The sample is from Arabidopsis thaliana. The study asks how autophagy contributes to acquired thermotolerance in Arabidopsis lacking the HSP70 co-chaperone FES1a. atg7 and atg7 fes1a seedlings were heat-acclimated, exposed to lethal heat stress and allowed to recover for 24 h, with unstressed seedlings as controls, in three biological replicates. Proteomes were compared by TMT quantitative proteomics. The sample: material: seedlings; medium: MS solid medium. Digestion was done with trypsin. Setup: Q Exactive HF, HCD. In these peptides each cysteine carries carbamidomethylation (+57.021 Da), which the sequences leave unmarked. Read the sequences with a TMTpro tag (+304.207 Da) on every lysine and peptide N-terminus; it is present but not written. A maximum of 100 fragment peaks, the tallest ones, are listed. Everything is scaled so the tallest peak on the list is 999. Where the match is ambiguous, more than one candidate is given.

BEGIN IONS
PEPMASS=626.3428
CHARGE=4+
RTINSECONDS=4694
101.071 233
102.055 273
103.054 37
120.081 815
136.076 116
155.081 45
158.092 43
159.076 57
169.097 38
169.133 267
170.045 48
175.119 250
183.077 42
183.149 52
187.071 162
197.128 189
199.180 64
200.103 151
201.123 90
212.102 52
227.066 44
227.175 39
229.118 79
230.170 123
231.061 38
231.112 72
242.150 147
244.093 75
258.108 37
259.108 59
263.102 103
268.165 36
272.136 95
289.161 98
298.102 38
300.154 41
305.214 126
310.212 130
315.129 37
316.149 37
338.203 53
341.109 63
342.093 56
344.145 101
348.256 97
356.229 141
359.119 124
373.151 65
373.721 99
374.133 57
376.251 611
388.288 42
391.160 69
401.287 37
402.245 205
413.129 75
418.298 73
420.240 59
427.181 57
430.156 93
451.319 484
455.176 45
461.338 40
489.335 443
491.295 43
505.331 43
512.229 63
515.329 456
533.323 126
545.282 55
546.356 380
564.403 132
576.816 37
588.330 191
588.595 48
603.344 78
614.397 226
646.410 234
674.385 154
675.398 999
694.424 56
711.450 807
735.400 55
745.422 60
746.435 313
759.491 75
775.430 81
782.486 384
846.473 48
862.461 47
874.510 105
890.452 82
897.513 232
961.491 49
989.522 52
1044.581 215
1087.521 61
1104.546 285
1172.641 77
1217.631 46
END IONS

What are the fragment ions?
y1 +R: 175.119
y2 +N: 289.161
y3 +I: 402.245
y4 +L: 515.329
y5 +V: 614.397
y6 +P: 711.450
y6++: 356.229
y7 +A: 782.486
y8 +D: 897.513
y9 +F: 1044.581
y10 +Q: 1172.641
b1 +A: 376.251
b2 +L: 489.335
b3 +G: 546.356
b4 +E: 675.398
b5 +A: 746.435
b7 +QD: 989.522
b8 +D: 1104.546
b9 +I: 1217.631
y1-NH3: 158.092
y2-NH3: 272.136
y6-NH3: 694.424
b8-NH3: 1087.521
a1: 348.256
a2: 461.338
internal-GE-CO: 159.076
internal-AP: 169.097
internal-PV-CO: 169.133
internal-GE: 187.071
internal-PV: 197.128
internal-IL-CO: 199.180
internal-AQ: 200.103
internal-DI-CO: 201.123
internal-IL: 227.175
internal-DI: 229.118
internal-DD: 231.061
internal-LQ: 242.150
internal-QD: 244.093
internal-GEA: 258.108
internal-FD: 263.102
internal-APV: 268.165
internal-LGE: 300.154
internal-PVL: 310.212
internal-AQD: 315.129
internal-DDI: 344.145
internal-QDD: 359.119
internal-QFD: 391.160
internal-AQDD: 430.156
Q immonium: 101.071
E immonium: 102.055
F immonium: 120.081
tag ion: 305.214

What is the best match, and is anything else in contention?
ALGEAQDDILQFDAPVLINR
Assignment confidence: almost certain
Not ruled out: -
Further peaks fit a co-eluting peptide: DLILSADTAASDLIR (3+, m/z 626.69): y3 401.287, b2 533.323, y5 603.344, b3 646.410, y6 674.385, y7 745.422, b4 759.491, y9 961.491